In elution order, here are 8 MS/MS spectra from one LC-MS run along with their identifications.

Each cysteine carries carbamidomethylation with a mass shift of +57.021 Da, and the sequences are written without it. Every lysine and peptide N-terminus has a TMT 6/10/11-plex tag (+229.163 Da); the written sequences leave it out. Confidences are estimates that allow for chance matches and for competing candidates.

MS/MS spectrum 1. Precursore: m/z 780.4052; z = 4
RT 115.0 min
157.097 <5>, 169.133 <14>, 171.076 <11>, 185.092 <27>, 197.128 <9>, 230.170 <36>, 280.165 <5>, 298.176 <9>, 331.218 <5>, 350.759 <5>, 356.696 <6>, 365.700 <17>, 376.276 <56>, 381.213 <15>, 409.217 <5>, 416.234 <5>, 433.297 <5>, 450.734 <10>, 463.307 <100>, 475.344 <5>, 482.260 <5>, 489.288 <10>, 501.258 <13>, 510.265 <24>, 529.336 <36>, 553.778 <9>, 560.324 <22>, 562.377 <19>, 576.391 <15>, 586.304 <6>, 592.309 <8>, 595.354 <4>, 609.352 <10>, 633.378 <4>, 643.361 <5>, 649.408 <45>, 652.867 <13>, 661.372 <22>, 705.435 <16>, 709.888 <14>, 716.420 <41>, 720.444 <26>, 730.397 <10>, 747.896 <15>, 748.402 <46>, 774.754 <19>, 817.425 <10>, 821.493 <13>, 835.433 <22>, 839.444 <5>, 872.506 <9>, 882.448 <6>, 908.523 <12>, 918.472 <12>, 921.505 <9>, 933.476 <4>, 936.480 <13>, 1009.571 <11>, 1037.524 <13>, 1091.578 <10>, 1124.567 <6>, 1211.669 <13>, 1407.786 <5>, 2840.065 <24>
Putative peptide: TSAATSSTTSGSGTTPSPVTTTSTASVSK (confidence 0.99)
Matched intensity: 62%; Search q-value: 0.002; Order not shown by the fragments: S2-A3, G11-S17, P18-V19
Annotation: 157.097 -> int(PS-CO); 169.133 -> int(PV-CO); 185.092 -> int(PS); 197.128 -> int(PV); 230.170 -> tag ion; 280.165 -> int(PVT-H2O); 298.176 -> int(PVT); 331.218 -> b1; 376.276 -> y1; 381.213 -> int(PSPV); 463.307 -> y2; 482.260 -> int(PSPVT); 489.288 -> b3; 560.324 -> b4; 562.377 -> y3; 633.378 -> a5; 643.361 -> b5-H2O; 649.408 -> y4; 661.372 -> b5; 720.444 -> y5; 730.397 -> b6-H2O; 748.402 -> b6; 817.425 -> b7-H2O; 821.493 -> y6; 835.433 -> b7; 908.523 -> y7; 918.472 -> b8-H2O; 936.480 -> b8; 1009.571 -> y8; 1037.524 -> b9; 1124.567 -> b10; 1211.669 -> y10; 1407.786 -> y12

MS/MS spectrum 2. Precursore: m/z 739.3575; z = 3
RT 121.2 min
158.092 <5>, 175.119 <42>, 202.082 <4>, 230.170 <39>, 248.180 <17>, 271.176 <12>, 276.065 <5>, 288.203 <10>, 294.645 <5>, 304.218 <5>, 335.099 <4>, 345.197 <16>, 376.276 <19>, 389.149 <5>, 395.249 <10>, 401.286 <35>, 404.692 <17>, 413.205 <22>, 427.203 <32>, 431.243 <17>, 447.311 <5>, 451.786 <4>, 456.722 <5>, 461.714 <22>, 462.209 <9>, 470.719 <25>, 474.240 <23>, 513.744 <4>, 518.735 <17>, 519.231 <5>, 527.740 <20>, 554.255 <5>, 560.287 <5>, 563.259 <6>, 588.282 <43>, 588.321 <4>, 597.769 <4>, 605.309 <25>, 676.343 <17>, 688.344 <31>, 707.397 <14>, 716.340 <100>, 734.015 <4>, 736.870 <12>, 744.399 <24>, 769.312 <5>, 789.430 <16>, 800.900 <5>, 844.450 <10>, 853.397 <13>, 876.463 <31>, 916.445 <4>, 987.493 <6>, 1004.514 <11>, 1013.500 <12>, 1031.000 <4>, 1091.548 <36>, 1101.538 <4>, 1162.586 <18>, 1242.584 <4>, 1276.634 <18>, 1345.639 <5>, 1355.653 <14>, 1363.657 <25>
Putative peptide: DENQHSNASQSLCDIIR (confidence 0.99)
Matched intensity: 72%; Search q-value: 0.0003; Order not shown by the fragments: C13-D14
Annotation: 158.092 -> y1-NH3; 175.119 -> y1; 202.082 -> int(SN); 230.170 -> tag ion; 271.176 -> y2-NH3; 276.065 -> int(CD); 288.203 -> y2; 345.197 -> b1; 389.149 -> int(LCD); 401.286 -> y3; 427.203 -> b5^2+; 461.714 -> b6-H2O^2+; 462.209 -> b6-NH3^2+; 470.719 -> b6^2+; 474.240 -> b2; 518.735 -> b7-H2O^2+; 519.231 -> b7-NH3^2+; 527.740 -> b7^2+; 554.255 -> b8-H2O^2+; 560.287 -> a3; 563.259 -> b8^2+; 588.282 -> b3; 597.769 -> b9-H2O^2+; 676.343 -> y5; 688.344 -> a4; 716.340 -> b4; 789.430 -> y6; 853.397 -> b5; 876.463 -> y7; 987.493 -> y8-NH3; 1004.514 -> y8; 1091.548 -> y9; 1162.586 -> y10; 1276.634 -> y11; 1345.639 -> y12-H2O; 1363.657 -> y12

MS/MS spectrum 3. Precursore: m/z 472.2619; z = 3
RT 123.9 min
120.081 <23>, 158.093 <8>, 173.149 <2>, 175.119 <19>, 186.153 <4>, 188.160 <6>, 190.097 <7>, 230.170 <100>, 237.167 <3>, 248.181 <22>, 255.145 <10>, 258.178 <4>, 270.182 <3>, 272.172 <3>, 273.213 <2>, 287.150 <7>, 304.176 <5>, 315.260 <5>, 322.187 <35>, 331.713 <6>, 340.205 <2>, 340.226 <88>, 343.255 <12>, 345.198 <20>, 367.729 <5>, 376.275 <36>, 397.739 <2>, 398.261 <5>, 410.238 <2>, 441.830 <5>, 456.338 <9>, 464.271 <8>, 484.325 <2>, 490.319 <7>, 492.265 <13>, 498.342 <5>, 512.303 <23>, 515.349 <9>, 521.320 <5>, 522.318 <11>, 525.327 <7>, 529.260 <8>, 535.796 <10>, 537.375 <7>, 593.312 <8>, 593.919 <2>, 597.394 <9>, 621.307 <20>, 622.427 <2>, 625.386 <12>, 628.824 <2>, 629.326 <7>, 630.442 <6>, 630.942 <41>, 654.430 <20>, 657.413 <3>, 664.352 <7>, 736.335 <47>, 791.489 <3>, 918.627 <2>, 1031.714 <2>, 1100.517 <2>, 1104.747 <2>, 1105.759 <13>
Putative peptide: DFEDFRK (confidence 0.95)
Matched intensity: 50%; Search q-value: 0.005; Order not shown by the fragments: F5-R6
Annotation: 120.081 -> immonium F; 230.170 -> tag ion; 258.178 -> y2-NH3^2+; 331.713 -> y3-NH3^2+; 340.226 -> y3^2+; 345.198 -> b1; 376.275 -> y1; 397.739 -> y4^2+; 464.271 -> a2; 492.265 -> b2; 515.349 -> y2-NH3; 535.796 -> y6^2+; 593.312 -> a3; 621.307 -> b3; 736.335 -> b4

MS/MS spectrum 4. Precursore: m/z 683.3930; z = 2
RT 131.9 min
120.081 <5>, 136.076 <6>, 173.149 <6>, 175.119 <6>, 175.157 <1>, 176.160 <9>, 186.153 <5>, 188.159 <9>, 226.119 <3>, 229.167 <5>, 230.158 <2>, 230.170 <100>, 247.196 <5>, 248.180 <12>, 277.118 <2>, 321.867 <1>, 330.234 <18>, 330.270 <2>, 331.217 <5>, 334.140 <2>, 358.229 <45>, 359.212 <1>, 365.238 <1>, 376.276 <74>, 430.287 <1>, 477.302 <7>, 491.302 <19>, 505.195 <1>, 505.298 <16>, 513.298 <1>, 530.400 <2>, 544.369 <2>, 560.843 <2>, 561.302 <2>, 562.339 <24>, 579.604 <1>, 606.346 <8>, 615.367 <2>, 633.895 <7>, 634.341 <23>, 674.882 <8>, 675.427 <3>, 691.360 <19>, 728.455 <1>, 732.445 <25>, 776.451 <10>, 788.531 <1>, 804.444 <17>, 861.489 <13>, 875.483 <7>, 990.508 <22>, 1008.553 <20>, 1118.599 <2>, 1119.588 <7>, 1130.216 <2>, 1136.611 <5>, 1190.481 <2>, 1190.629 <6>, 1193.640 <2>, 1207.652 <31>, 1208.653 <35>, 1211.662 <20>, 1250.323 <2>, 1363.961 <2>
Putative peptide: QFEGLADK (confidence 0.99)
Matched intensity: 69%; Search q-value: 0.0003; Order not shown by the fragments: none
Annotation: 120.081 -> immonium F; 230.170 -> tag ion; 277.118 -> int(FE); 330.234 -> a1; 334.140 -> int(FEG); 358.229 -> b1; 376.276 -> y1; 477.302 -> a2; 491.302 -> y2; 505.298 -> b2; 562.339 -> y3; 606.346 -> a3; 634.341 -> b3; 674.882 -> parent-NH3^2+; 675.427 -> y4; 691.360 -> b4; 732.445 -> y5; 776.451 -> a5; 804.444 -> b5; 861.489 -> y6; 875.483 -> b6; 990.508 -> b7; 1008.553 -> y7

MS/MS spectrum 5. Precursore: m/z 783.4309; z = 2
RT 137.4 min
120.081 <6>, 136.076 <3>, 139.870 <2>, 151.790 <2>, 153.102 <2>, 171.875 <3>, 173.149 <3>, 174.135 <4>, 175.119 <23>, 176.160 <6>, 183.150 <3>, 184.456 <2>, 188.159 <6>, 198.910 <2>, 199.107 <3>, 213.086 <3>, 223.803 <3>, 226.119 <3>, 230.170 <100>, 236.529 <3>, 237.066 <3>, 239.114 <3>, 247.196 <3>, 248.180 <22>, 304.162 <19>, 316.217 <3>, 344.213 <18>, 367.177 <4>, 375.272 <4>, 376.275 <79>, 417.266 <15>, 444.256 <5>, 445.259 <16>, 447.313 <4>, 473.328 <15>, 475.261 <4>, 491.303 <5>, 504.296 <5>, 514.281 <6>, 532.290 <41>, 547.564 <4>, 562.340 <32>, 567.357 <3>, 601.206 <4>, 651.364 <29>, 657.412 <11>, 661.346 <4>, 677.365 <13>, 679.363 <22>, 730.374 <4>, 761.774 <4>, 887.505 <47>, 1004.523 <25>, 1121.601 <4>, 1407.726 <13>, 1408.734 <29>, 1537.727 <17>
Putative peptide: NTSFPLDADK (confidence 0.99)
Matched intensity: 66%; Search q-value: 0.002; Order not shown by the fragments: P5-L6
Annotation: 120.081 -> immonium F; 230.170 -> tag ion; 316.217 -> a1; 344.213 -> b1; 376.275 -> y1; 417.266 -> a2; 444.256 -> y6^2+; 445.259 -> b2; 491.303 -> y2; 504.296 -> a3; 514.281 -> b3-H2O; 532.290 -> b3; 562.340 -> y3; 651.364 -> a4; 661.346 -> b4-H2O; 677.365 -> y4; 679.363 -> b4; 887.505 -> y6; 1004.523 -> b7; 1121.601 -> y8

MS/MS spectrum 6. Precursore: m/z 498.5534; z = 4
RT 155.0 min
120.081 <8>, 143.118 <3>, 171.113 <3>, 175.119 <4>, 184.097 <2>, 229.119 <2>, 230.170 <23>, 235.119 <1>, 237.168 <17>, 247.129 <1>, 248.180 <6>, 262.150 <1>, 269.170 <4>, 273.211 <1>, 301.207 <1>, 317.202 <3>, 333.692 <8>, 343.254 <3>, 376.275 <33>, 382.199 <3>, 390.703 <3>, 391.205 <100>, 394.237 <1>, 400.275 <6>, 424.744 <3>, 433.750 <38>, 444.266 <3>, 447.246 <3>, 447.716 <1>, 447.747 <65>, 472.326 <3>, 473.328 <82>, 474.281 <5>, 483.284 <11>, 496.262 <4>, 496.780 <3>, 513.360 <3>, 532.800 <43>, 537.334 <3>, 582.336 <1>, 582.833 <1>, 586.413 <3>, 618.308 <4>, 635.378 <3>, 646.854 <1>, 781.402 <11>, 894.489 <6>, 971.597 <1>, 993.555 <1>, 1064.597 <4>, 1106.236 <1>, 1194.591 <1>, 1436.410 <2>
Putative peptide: AVHEDIVAVELLPK (confidence 0.99)
Matched intensity: 78%; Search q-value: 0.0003; Order not shown by the fragments: none
Annotation: 143.118 -> int(VA-CO); 171.113 -> int(VA); 229.119 -> int(DI); 230.170 -> tag ion; 237.168 -> y2^2+; 269.170 -> b3^2+; 273.211 -> a1; 301.207 -> b1; 333.692 -> b4^2+; 376.275 -> y1; 382.199 -> b5-H2O^2+; 391.205 -> b5^2+; 400.275 -> b2; 447.747 -> b6^2+; 473.328 -> y2; 532.800 -> b8^2+; 537.334 -> b3; 582.336 -> b9^2+; 582.833 -> b9^2+ 13C; 586.413 -> y3; 646.854 -> b10^2+; 781.402 -> b5; 894.489 -> b6; 993.555 -> b7; 1064.597 -> b8

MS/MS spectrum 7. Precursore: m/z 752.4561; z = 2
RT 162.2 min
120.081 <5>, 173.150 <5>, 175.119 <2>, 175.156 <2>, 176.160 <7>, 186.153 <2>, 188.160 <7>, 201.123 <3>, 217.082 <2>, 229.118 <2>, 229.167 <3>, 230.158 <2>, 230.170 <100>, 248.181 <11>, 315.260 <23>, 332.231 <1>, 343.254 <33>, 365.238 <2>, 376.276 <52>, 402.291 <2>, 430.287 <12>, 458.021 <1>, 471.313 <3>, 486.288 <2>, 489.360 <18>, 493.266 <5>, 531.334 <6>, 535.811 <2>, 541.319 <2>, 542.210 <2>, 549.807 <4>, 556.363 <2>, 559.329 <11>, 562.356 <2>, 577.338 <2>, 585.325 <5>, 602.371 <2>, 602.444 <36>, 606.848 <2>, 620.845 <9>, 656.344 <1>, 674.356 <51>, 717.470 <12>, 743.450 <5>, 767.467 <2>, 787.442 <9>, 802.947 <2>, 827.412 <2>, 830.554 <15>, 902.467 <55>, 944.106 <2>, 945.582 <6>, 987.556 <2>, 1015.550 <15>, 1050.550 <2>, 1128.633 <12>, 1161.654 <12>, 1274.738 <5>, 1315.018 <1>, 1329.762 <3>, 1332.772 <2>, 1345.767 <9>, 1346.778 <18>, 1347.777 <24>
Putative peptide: LSEDIDLLK (confidence 0.99)
Matched intensity: 75%; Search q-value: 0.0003; Order not shown by the fragments: none
Annotation: 201.123 -> int(DI-CO); 217.082 -> int(SE); 229.118 -> int(DI); 230.170 -> tag ion; 315.260 -> a1; 343.254 -> b1; 376.276 -> y1; 402.291 -> a2; 430.287 -> b2; 489.360 -> y2; 531.334 -> a3; 541.319 -> b3-H2O; 559.329 -> b3; 602.444 -> y3; 656.344 -> b4-H2O; 674.356 -> b4; 717.470 -> y4; 743.450 -> parent-H2O^2+; 787.442 -> b5; 830.554 -> y5; 902.467 -> b6; 945.582 -> y6; 987.556 -> a7; 1015.550 -> b7; 1128.633 -> b8; 1161.654 -> y8

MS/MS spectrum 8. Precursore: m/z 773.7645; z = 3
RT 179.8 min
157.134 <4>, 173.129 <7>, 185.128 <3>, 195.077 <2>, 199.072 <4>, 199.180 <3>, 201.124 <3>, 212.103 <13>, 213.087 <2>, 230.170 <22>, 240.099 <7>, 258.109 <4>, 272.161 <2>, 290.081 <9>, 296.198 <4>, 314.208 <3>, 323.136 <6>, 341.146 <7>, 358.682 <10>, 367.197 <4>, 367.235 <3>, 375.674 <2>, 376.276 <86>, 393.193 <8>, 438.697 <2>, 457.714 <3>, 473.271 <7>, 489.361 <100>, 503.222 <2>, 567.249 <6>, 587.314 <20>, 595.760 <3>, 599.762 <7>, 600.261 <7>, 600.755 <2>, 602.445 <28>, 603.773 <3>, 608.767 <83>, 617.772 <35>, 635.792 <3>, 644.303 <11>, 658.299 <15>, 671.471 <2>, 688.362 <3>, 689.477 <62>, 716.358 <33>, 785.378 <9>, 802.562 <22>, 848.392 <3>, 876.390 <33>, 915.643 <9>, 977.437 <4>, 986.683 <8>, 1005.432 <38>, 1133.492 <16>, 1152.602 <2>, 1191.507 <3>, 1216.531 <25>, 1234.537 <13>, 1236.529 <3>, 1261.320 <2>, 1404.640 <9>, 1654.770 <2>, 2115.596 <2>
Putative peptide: GWNECEQTVALLSLLK (confidence 0.99)
Matched intensity: 68%; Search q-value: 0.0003; Order not shown by the fragments: G1-W2
Annotation: 157.134 -> int(AL-CO); 173.129 -> int(TV-CO); 185.128 -> int(AL); 201.124 -> int(TV); 230.170 -> tag ion; 240.099 -> int(EQ-H2O); 258.109 -> int(EQ); 272.161 -> int(TVA); 290.081 -> int(EC); 296.198 -> int(LLS-H2O); 314.208 -> int(LLS); 376.276 -> y1; 473.271 -> b2; 489.361 -> y2; 587.314 -> b3; 602.445 -> y3; 671.471 -> y4-H2O; 688.362 -> a4; 689.477 -> y4; 716.358 -> b4; 802.562 -> y5; 848.392 -> a5; 876.390 -> b5; 915.643 -> y6; 977.437 -> a6; 986.683 -> y7; 1005.432 -> b6; 1133.492 -> b7; 1216.531 -> b8-H2O; 1234.537 -> b8; 1404.640 -> b10

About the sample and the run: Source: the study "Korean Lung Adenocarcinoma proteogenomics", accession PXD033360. Sample organism: Homo sapiens. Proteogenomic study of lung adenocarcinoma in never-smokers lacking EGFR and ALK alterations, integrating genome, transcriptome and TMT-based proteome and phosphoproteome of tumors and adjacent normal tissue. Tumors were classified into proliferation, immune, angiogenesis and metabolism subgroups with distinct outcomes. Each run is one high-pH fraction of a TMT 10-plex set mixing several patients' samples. Sample details: material: lung tissue; clinical group: never-smoker lung adenocarcinoma without EGFR or ALK alteration; extract: tryptic peptides, high-pH reversed-phase fraction, global proteome; fraction: 15. Proteins were digested with trypsin. Acquired on Q Exactive with HCD.